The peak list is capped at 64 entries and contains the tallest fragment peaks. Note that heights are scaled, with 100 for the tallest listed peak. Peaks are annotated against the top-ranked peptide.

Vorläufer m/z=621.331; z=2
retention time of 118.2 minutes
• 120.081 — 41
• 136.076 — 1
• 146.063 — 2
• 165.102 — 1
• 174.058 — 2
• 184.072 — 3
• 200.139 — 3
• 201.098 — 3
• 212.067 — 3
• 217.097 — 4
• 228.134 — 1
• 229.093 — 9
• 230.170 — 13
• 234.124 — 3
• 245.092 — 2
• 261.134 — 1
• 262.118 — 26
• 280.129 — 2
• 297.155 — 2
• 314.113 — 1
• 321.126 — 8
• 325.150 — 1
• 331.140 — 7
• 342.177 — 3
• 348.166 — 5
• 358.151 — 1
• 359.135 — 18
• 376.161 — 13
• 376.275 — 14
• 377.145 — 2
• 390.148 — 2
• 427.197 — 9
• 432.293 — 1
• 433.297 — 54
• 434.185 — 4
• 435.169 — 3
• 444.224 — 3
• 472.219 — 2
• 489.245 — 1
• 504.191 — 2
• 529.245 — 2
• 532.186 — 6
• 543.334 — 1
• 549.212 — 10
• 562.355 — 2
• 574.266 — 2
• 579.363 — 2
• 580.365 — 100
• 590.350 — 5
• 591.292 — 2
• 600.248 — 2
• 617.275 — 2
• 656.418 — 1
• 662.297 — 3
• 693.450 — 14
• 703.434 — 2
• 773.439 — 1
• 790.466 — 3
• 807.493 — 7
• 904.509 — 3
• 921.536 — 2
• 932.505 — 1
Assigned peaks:
y(1) 376.275
y(2) 433.297
y(3) 580.365
y(4) 693.450
y(5) 807.493
y(6) 921.536
b(1) 174.058
b(2) 321.126
b(3) 435.169
b(4) 549.212
b(5) 662.297
y(3)-H2O 562.355
y(5)-NH3 790.466
y(6)-NH3 904.509
b(4)-NH3 532.186
a(1) 146.063
int(NI-CO) 200.139
int(NN-CO) 201.098
int(NI) 228.134
int(NN) 229.093
int(FN-CO) 234.124
int(FN) 262.118
int(NNI) 342.177
int(FNN) 376.161
int(FNNI) 489.245
immonium F 120.081
cleaved tag 230.170
Peptide: [+42.0106]-MFNNIFGK[+229.1629]
Confidence: 99%
Modifications: acetylation on the N-terminus and a TMT 6/10/11-plex tag on K8 | Monoisotopic mass: 1240.6477 Da | Backbone bonds with an ion: 7 of 7 | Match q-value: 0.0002 | Species: Drosophila melanogaster | Observed mass: 1240.647 Da

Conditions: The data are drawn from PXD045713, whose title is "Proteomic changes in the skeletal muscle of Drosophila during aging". Source organism: Drosophila melanogaster. The sample: run type: fraction series; strain: w1118; material: thorax (skeletal muscle), male; mixed conditions: age 1 week and 8 weeks; fraction: 11. For digestion, trypsin was used. Recorded with HCD fragmentation (instrument: Orbitrap Fusion).